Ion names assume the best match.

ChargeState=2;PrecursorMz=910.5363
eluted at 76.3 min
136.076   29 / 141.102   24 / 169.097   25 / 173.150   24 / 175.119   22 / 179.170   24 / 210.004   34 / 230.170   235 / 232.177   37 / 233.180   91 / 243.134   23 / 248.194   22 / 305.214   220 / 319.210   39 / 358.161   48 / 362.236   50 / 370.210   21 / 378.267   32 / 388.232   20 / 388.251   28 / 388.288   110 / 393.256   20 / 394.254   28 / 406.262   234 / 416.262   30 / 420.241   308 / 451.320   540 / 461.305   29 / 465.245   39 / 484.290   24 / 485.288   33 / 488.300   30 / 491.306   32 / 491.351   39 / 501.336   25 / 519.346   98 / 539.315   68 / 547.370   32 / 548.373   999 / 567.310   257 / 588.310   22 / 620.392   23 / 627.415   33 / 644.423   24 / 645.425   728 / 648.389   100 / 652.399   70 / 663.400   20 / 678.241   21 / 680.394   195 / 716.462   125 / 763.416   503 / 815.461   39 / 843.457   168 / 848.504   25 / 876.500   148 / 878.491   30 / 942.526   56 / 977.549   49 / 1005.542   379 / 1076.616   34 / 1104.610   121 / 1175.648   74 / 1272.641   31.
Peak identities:
451.320 → y1
548.373 → y2
645.425 → y3
716.462 → y4
406.262 → b1
519.346 → b2
648.389 → b3
763.416 → b4
876.500 → b5
1005.542 → b6
1104.610 → b7
1175.648 → b8
627.415 → y3-H2O
501.336 → b2-H2O
378.267 → a1
491.351 → a2
620.392 → a3
848.504 → a5
977.549 → a6
1076.616 → a7
141.102 → internal-AP-CO
169.097 → internal-AP
243.134 → internal-IE
358.161 → internal-IED
305.214 → intact tag
Match: [+304.2071]-TIEDIEVAPPK[+304.2071] (confidence 99%)
Elemental formula: C70[13C]14H140N14[15N]4O25 | Monoisotopic mass: 1819.0588 Da | Precursor mass error: -0.4 ppm | Bonds covered: 10 of 10 | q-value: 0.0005 | Specificity: one end was not made by the enzyme

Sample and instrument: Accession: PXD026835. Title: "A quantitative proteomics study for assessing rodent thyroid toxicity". The sample was sourced from Rattus norvegicus. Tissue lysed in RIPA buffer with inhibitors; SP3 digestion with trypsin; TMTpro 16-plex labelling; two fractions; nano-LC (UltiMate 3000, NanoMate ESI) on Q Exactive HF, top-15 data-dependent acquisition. The enzyme used for digestion was trypsin. MS/MS on Q Exactive HF, fragmentation by HCD.